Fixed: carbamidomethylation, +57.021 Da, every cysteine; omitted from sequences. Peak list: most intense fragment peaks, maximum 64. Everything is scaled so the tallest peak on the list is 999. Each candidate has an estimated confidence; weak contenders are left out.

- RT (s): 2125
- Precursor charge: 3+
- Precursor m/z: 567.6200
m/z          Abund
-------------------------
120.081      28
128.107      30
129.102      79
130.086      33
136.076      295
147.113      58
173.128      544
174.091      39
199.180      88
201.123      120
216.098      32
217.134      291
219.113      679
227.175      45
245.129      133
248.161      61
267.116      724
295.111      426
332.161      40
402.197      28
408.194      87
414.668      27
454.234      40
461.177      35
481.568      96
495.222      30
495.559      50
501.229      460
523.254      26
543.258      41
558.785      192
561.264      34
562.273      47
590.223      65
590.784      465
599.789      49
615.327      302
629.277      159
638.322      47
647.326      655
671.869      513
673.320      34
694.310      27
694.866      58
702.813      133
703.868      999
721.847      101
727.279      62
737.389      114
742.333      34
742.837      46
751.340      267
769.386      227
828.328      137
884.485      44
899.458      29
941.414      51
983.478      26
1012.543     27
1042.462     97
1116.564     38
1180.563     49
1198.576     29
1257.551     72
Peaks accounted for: 147.113 y_1, 248.161 y_2, 523.254 y_4, 454.234 y_7^2, 562.273 y_9^2, 1180.563 y_10, 590.784 y_10^2, 647.326 y_11^2, 703.868 y_12^2, 769.386 y_13^2, 295.111 b_2, 408.194 b_3, 129.102 y_1-18, 130.086 y_1-17, 1116.564 y_10-64, 558.785 y_10-64^2, 615.327 y_11-64^2, 638.322 y_11-18^2, 671.869 y_12-64^2, 694.866 y_12-18^2, 737.389 y_13-64^2, 267.116 a_2, 199.180 int(IL-28), 227.175 int(IL), 136.076 Imm-Y
Top candidate: YMILGTDRVEQM(ox)TK
ID confidence: good, 90%
Molecular formula: C72H121N19O24S2; Error: +6.4 ppm; Share of listed intensity explained: 57%; Bonds covered: 9 of 13; Protein's organism: Homo sapiens; Neutral mass: 1699.838 Da; Residues whose order the peaks leave open: T6-D7, R8-E10, Q11-M12

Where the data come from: The sample analysed here came from Homo sapiens. The sample was digested using trypsin. Fragmented using HCD.